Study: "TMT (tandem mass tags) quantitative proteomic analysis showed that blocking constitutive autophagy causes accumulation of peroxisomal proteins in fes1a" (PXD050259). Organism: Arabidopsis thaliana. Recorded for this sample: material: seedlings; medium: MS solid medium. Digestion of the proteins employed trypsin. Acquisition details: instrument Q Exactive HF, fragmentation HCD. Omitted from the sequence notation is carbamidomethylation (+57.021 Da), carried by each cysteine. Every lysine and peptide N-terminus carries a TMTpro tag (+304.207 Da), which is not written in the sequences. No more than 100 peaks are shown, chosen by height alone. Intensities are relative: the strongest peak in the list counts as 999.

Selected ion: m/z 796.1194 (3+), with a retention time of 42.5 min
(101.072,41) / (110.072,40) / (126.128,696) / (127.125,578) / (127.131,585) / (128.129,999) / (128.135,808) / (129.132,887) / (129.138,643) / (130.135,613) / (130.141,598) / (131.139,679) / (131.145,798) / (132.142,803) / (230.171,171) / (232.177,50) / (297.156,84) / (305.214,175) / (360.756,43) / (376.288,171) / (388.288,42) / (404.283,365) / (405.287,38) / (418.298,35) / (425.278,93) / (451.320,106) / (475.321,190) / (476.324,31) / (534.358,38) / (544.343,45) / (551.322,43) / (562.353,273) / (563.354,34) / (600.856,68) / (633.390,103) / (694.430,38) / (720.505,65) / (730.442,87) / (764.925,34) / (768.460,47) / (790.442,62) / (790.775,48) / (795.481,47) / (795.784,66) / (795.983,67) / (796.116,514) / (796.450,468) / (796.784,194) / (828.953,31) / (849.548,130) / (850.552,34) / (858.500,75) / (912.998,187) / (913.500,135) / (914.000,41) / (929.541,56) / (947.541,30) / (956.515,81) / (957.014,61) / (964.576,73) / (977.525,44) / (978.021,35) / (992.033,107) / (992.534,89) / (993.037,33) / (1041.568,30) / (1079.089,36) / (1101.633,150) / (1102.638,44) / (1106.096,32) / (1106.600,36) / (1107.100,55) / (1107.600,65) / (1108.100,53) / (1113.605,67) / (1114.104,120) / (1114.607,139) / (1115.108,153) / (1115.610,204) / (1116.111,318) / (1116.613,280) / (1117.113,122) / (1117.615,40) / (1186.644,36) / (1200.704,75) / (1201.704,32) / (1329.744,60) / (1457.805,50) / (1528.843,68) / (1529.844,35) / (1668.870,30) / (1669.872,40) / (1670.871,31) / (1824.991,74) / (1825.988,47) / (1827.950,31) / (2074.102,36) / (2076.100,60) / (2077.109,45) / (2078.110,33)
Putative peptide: VASPAQAQEVHDELRK - secure
PTMs: only the fixed ones
Formula: C91[13C]14H174N26[15N]4O32
Error: +4.3 ppm
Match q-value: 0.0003
Source protein: Triosephosphate isomerase, cytosolic (CTIMC, P48491)
Protein positions: 176-191
Organism: Arabidopsis thaliana
Residues the ladder does not order: P4-A5, L14-R15
Assigned peaks: Imm-Q = 101.07, Imm-H = 110.07, reporter = 126.13, reporter = 127.13, reporter = 127.13, reporter = 128.13, reporter = 128.14, reporter = 129.13, reporter = 129.14, reporter = 130.14, reporter = 130.14, reporter = 131.14, reporter = 131.15, reporter = 132.14, int. PAQ = 297.16, intact tag = 305.21, y(3)++ = 360.76, a(1) = 376.29, b(1) = 404.28, b(1) iso1 = 405.29, y(4)++ = 425.28, y(1) = 451.32, b(2) = 475.32, b(2) iso1 = 476.32, a(3) = 534.36, b(3)-H2O = 544.34, y(6)++ = 551.32, b(3) = 562.35, b(3) iso1 = 563.35, y(7)++ = 600.86, y(3) = 720.51, b(5) = 730.44, y(10)++ = 764.93, precursor-NH3+++ = 790.44, precursor-NH3+++ iso1 = 790.78, precursor+++ = 796.12, precursor+++ iso1 = 796.45, precursor+++ iso2 = 796.78, y(11)++ = 828.95, y(4) = 849.55, y(4) iso1 = 850.55, b(6) = 858.50, y(13)++ = 913.00, y(13)++ iso1 = 913.50, y(13)++ iso2 = 914.00, b(7) = 929.54, y(5)-NH3 = 947.54, y(14)++ = 956.52, y(14)++ iso1 = 957.01, y(5) = 964.58, y(15)++ = 992.03, y(15)++ iso1 = 992.53, y(15)++ iso2 = 993.04, y(6) = 1101.63, y(6) iso1 = 1102.64, b(9) = 1186.64, y(7) = 1200.70, y(7) iso1 = 1201.70, y(8) = 1329.74, y(9) = 1457.81, y(10) = 1528.84, y(10) iso1 = 1529.84, y(13) = 1824.99, y(13) iso1 = 1825.99